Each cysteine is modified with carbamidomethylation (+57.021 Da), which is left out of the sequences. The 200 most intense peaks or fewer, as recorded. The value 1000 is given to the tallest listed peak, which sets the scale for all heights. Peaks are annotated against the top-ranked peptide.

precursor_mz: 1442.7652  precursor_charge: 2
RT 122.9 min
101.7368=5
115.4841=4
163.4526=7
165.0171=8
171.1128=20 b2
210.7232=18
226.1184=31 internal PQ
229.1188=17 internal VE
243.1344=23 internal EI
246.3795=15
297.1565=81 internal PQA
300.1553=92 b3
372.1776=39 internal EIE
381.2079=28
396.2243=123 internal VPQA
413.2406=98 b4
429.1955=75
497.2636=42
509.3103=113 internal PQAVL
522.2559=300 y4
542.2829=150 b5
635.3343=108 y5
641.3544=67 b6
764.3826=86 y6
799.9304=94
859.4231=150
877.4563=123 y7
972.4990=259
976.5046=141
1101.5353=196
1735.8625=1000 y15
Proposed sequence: AVEIEVPQAVLPDTVFEAVIELPYDK (probable, 90%)
Modified residues: none
Elemental formula: C134H210N28O42
Monoisotopic mass: 2883.5157 Da
Share of listed intensity explained: 70%
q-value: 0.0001
Protein: Cytochrome f (petA, P23577)
Taxon: Chlamydomonas reinhardtii
Neutral mass: 2883.516 Da
Order not shown by the fragments: A1-V2, P7-L11, P12-V19, P23-K26

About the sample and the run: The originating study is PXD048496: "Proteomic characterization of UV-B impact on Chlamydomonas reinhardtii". The sample material stems from Chlamydomonas reinhardtii. The sample: material: cells, membrane-enriched pellet; treatment: UV-B; time: 16 h; medium: High Salt Medium. The digest was prepared with trypsin. Mass spectrometer used: Q Exactive HF.